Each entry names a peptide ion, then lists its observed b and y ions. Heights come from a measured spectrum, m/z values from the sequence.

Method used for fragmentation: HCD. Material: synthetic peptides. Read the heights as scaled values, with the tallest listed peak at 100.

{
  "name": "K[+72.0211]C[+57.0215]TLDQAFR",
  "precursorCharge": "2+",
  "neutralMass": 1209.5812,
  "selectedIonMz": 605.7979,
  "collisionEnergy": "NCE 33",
  "ions": [[175.1190,22,"y1"],[322.1874,7,"y2"],[361.1540,1,"b2"],[375.2007,1,"y6(2+)"],[393.2245,8,"y3"],[518.7421,2,"b8(2+)"],[521.2831,35,"y4"],[636.3100,28,"y5"],[749.3940,27,"y6"],[850.4418,100,"y7"]]
}

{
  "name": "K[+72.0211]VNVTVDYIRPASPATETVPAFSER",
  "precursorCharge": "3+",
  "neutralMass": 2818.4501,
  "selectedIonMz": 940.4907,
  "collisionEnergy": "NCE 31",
  "ions": [[175.1190,15,"y1"],[300.1918,44,"b2"],[353.6796,3,"y6(2+)"],[391.1936,1,"y3"],[414.2347,53,"b3"],[513.3031,23,"b4"],[538.2620,3,"y4"],[552.8004,1,"b9(2+)"],[609.2991,3,"y5"],[614.3508,10,"b5"],[630.8510,1,"b10(2+)"],[652.8277,4,"y12(2+)"],[679.3774,1,"b11(2+)"],[696.3437,1,"y13(2+)"],[706.3519,42,"y6"],[713.4192,1,"b6"],[780.3887,3,"y15(2+)"],[805.4203,10,"y7"],[828.4462,1,"b7"],[842.4568,1,"b15(2+)"],[858.4392,12,"y16(2+)"],[906.4680,7,"y8"],[914.9813,11,"y17(2+)"],[957.5020,1,"b17(2+)"],[991.5095,1,"b8"],[996.5129,19,"y18(2+)"],[1035.5105,2,"y9"],[1054.0264,34,"y19(2+)"],[1057.5601,2,"b19(2+)"],[1103.5605,33,"y20(2+)"],[1136.5582,4,"y10"],[1154.0845,92,"y21(2+)"],[1203.6187,23,"y22(2+)"],[1207.5953,1,"y11"],[1258.6552,1,"b23(2+)"],[1260.6401,100,"y23(2+)"],[1304.6481,7,"y12"],[1310.1743,12,"y24(2+)"],[1428.7845,2,"b12"],[1462.7173,1,"y14"],[1515.8165,1,"b13"],[1559.7700,7,"y15"],[1612.8694,1,"b14"],[1715.8711,1,"y16"]]
}

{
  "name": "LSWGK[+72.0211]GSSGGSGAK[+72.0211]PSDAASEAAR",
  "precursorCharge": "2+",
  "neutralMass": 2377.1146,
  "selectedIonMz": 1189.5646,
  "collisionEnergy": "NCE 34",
  "ions": [[175.1190,7,"y1"],[246.1561,3,"y2"],[317.1932,8,"y3"],[444.2242,6,"b4"],[446.2358,3,"y4"],[533.2678,8,"y5"],[604.3049,8,"y6"],[675.3420,28,"y7"],[790.3690,4,"y8"],[877.4010,2,"y9"],[974.4537,100,"y10"],[1174.5698,19,"y11"],[1204.5593,2,"b13"],[1245.6069,6,"y12"],[1302.6284,13,"y13"],[1389.6605,7,"y14"],[1404.6754,2,"b14"],[1446.6819,7,"y15"],[1503.7034,16,"y16"],[1590.7355,11,"y17"],[1677.7675,7,"y18"],[1734.7889,20,"y19"],[1991.9265,2,"y21"]]
}

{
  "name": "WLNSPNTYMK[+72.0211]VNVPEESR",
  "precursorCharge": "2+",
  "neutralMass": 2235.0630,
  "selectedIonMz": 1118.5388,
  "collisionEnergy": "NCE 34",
  "ions": [[175.1190,19,"y1"],[262.1510,18,"y2"],[300.1707,13,"b2"],[391.1936,8,"y3"],[414.2136,12,"b3"],[501.2456,5,"b4"],[520.2361,5,"y4"],[617.2889,100,"y5"],[716.3574,16,"y6"],[813.3890,4,"b7"],[830.4003,41,"y7"],[929.4687,31,"y8"],[1129.5848,29,"y9"],[1260.6252,40,"y10"],[1423.6886,20,"y11"],[1524.7363,9,"y12"],[1638.7792,8,"y13"],[1735.8319,33,"y14"],[1822.8640,7,"y15"],[1936.9069,6,"y16"]]
}

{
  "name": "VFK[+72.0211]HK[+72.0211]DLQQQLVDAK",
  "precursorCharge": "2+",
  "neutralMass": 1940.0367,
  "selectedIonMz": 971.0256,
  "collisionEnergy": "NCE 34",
  "ions": [[147.1128,54,"y1"],[218.1499,100,"y2"],[333.1768,79,"y3"],[432.2453,62,"y4"],[447.2602,51,"b3"],[545.3293,21,"y5"],[584.3191,29,"b4"],[634.8353,26,"b9(2+)"],[784.4352,37,"b5"],[899.4622,58,"b6"],[1012.5462,37,"b7"],[1140.6047,67,"b8"],[1157.6161,41,"y10"],[1268.6633,20,"b9"],[1357.7322,44,"y11"],[1494.7911,21,"y12"]]
}

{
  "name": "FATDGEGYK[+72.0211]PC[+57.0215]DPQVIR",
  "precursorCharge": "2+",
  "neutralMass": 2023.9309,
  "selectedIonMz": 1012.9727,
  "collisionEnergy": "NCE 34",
  "ions": [[175.1190,12,"y1"],[219.1128,9,"b2"],[288.2030,4,"y2"],[387.2714,2,"y3"],[435.1874,3,"b4"],[612.3828,100,"y5"],[727.4097,4,"y6"],[1404.6940,7,"y11"],[1590.7581,3,"y13"]]
}

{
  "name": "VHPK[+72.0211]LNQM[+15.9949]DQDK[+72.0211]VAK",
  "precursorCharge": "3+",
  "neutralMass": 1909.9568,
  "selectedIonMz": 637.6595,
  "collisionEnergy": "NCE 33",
  "ions": [[147.1128,31,"y1"],[218.1499,47,"y2"],[237.1346,100,"b2"],[267.6554,6,"b4(2+)"],[317.2183,20,"y3"],[324.1974,3,"b5(2+)"],[334.1874,1,"b3"],[381.2189,17,"b6(2+)"],[438.2271,2,"y7(2+)"],[445.2481,17,"b7(2+)"],[511.7448,3,"y8(2+)"],[517.3344,22,"y4"],[518.7659,3,"b8(2+)"],[534.3035,30,"b4"],[575.7740,1,"y9(2+)"],[632.3614,34,"y5"],[647.3875,29,"b5"],[760.4199,26,"y6"],[761.4304,32,"b6"],[789.3956,4,"y12(2+)"],[837.9220,8,"y13(2+)"],[847.4143,4,"b13(2+)"],[875.4469,68,"y7"],[889.4890,19,"b7"],[1022.4823,21,"y8"],[1036.5244,1,"b8"],[1150.5409,2,"y9"],[1151.5514,3,"b9"],[1264.5837,3,"y10"],[1394.6368,6,"b11"]]
}

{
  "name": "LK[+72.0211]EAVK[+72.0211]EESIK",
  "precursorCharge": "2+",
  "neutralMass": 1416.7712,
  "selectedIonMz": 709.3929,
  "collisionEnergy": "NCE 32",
  "ions": [[147.1128,39,"y1"],[260.1969,9,"y2"],[314.2074,78,"b2"],[347.2289,13,"y3"],[443.2500,31,"b3"],[476.2715,16,"y4"],[514.2871,13,"b4"],[536.2820,1,"b8(2+)"],[605.3141,16,"y5"],[613.3555,2,"b5"],[652.8508,18,"y10(2+)"],[805.4302,55,"y6"],[813.4716,1,"b6"],[904.4986,29,"y7"],[975.5357,43,"y8"],[1104.5782,100,"y9"],[1158.5889,1,"b9"],[1304.6943,3,"y10"]]
}

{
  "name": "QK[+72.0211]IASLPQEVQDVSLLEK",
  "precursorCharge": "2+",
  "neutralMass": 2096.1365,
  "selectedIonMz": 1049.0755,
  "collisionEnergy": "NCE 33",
  "ions": [[147.1128,8,"y1"],[276.1554,8,"y2"],[329.1819,51,"b2"],[389.2395,9,"y3"],[442.2660,27,"b3"],[502.3235,7,"y4"],[513.3031,9,"b4"],[534.2902,2,"b9(2+)"],[589.3555,23,"y5"],[600.3351,11,"b5"],[688.4240,15,"y6"],[692.8696,9,"y12(2+)"],[713.4192,4,"b6"],[749.4116,2,"y13(2+)"],[803.4509,10,"y7"],[931.5095,11,"y8"],[1030.5779,9,"y9"],[1159.6205,11,"y10"],[1287.6791,3,"y11"],[1384.7318,100,"y12"],[1497.8159,8,"y13"],[1584.8479,11,"y14"],[1655.8850,11,"y15"],[1768.9691,6,"y16"]]
}